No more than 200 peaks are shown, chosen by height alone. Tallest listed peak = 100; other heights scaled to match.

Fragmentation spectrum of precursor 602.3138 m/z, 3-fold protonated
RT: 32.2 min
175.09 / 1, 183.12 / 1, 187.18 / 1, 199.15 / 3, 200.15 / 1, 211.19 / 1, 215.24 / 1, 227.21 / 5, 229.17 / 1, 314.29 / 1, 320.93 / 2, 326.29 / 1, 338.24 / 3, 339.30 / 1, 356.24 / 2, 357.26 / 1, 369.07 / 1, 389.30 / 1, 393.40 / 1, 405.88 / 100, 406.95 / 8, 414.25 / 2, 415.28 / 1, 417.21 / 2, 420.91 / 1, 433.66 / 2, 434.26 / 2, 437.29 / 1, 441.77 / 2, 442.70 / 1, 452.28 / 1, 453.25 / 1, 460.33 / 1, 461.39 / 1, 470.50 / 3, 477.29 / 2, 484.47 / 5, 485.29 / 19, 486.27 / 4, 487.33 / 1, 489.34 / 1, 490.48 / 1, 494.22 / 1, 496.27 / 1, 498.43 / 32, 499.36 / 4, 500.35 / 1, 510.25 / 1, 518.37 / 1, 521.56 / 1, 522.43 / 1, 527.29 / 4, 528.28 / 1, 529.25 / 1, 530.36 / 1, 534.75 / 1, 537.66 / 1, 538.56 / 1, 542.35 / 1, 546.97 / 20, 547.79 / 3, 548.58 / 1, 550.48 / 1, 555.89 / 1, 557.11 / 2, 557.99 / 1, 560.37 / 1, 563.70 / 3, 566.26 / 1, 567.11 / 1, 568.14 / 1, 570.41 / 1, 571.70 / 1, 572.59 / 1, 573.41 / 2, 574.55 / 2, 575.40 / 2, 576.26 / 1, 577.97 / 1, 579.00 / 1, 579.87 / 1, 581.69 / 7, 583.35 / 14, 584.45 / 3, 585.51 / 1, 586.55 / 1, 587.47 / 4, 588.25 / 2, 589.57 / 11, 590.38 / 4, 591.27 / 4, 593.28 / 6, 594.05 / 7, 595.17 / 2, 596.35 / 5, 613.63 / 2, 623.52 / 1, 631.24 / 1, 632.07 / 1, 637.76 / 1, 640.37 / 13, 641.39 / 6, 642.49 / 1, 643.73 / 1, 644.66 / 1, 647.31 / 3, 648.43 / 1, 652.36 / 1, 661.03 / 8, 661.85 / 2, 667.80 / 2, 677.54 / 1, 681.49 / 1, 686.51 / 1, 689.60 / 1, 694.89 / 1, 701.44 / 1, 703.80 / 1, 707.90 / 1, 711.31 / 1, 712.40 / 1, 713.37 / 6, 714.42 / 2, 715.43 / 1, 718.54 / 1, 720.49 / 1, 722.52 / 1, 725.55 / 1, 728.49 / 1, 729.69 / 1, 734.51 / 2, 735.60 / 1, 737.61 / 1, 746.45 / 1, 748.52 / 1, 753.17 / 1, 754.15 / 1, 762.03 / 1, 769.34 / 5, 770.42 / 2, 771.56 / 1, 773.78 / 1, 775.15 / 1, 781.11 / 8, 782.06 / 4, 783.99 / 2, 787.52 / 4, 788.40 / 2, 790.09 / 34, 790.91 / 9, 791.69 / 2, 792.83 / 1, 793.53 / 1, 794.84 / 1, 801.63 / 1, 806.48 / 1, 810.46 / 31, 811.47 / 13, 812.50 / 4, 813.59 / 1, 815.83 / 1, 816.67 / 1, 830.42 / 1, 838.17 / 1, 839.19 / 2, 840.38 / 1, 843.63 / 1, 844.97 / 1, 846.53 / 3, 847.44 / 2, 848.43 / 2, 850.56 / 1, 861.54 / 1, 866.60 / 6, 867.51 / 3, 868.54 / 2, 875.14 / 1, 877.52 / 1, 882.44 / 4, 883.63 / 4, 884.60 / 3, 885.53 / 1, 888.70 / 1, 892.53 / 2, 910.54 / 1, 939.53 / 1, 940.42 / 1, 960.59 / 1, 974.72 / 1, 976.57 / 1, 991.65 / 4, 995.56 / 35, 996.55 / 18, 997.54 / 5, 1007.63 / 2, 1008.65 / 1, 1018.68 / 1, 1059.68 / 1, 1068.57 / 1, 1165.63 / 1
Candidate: IIYHIPEEPLDFYR (confidence 99%)
Formula: C87H125N19O23
Monoisotopic mass: 1803.9196 Da
Precursor error: -0.0 ppm
Backbone bonds with an ion: 9 of 13
Measured neutral mass: 1803.920 Da
Residues the ladder does not order: Y3-H4, P6-E7, L10-D11, Y13-R14
Ions assigned: 199.15 a2, 227.21 b2, 338.24 y2, 405.88 y6++, 470.50 y7++, 485.29 y3, 486.27 y3 isotope, 498.43 b8++, 527.29 b4, 528.28 b4 isotope, 546.97 b9++, 583.35 y9++, 661.03 b11++, 713.37 y5, 714.42 y5 isotope, 790.09 y12++, 810.46 y6, 811.47 y6 isotope, 846.53 y13++, 866.60 b7, 867.51 b7 isotope, 995.56 b8, 996.55 b8 isotope

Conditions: Sampled organism(s): Eubacterium limosum. Recorded for this sample: strain: ATCC 8486; material: cells; medium: defined medium with 50 mM proline betaine; treatment: growth substrate proline betaine. Peptides were produced with trypsin as the protease. The mass spectrometer was Orbitrap Fusion. Fragment m/z values are accurate only to about 0.5.